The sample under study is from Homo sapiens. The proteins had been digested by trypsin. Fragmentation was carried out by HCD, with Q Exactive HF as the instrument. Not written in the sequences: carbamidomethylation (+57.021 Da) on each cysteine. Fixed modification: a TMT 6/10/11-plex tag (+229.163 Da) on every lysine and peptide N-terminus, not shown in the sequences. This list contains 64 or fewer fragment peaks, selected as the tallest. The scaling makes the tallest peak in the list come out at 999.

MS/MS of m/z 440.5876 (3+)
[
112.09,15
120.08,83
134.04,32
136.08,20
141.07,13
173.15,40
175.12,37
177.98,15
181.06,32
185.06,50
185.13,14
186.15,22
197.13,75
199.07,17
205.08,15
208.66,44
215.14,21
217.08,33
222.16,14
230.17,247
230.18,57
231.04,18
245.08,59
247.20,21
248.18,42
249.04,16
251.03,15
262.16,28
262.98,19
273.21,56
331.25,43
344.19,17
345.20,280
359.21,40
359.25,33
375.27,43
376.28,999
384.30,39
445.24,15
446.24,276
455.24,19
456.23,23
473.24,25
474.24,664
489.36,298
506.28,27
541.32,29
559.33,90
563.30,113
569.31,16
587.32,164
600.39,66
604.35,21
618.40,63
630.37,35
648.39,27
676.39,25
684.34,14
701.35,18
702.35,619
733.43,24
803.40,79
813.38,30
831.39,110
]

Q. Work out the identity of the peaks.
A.
376.28 y1
474.24 b2
702.35 b4
489.36 y2
345.20 b1
446.24 a2
230.17 tag ion
587.32 b3
831.39 b5
559.33 a3
803.40 a5
600.39 y3-H2O
618.40 y3
245.08 DE internal
217.08 DE-CO internal
359.25 y1-NH3
813.38 b5-H2O
733.43 y4
456.23 b2-H2O
569.31 b3-H2O
684.34 b4-H2O

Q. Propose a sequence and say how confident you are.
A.
1) DELDELK - very strong